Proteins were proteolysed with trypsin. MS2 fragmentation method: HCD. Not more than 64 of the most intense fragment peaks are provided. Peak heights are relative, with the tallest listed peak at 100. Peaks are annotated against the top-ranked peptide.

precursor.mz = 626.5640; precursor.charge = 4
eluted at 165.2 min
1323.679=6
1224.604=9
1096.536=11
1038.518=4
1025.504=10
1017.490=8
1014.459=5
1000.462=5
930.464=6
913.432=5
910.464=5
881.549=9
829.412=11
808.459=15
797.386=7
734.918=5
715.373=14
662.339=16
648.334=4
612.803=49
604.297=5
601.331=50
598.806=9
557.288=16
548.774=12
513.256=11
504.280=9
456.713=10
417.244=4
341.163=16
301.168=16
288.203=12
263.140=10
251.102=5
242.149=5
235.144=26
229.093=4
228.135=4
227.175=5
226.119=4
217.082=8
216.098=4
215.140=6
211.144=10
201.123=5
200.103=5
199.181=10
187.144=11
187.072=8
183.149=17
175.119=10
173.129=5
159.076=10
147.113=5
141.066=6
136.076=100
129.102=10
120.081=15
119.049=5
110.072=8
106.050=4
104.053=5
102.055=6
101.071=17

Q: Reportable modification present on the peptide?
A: No reportable modification.

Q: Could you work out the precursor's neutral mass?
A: Multiplying (m/z − 1.00728) by 4 gives a neutral mass of 2502.227 Da.

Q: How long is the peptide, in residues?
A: Length: 22 residues.

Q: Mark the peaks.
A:
y1 +R	175.119
y2 +L	288.203
y3 +E	417.244
y4 +S	504.280
y5 +P	601.331
y5^2	301.168
y6 +N	715.373
y7 +N	829.412
y8 +T	930.464
y9 +S	1017.490
b2 +PL	211.144
b8^2	456.713
b9 +L	1025.504
b9^2	513.256
b10 +A	1096.536
b10^2	548.774
b11 +Q	1224.604
b11^2	612.803
b12 +V	1323.679
b12^2	662.339
y8-NH3	913.432
b11-NH3^2	604.297
a2	183.149
int(LS-CO)	173.129
int(AQ)	200.103
int(LS)	201.123
int(TN)	216.098
int(SE)	217.082
int(QV)	228.135
int(NN)	229.093
int(VY-CO)	235.144
int(YS)	251.102
int(VY)	263.140
imm(Q)	101.071
imm(E)	102.055
imm(H)	110.072
imm(Y)	136.076

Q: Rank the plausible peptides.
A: PLSNAYHELAQVYSTNNPSELR - secure, 99%

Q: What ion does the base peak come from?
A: m/z 136.076 is identified as imm(Y), representing the immonium ion of tyrosine.

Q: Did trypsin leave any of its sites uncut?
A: No, none.

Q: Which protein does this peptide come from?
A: COP9 signalosome complex subunit 3 (COPS3, Q9UNS2), residues 255 to 276.

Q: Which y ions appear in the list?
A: y1, y2, y3, y4, y5, y6, y7, y8 and y9.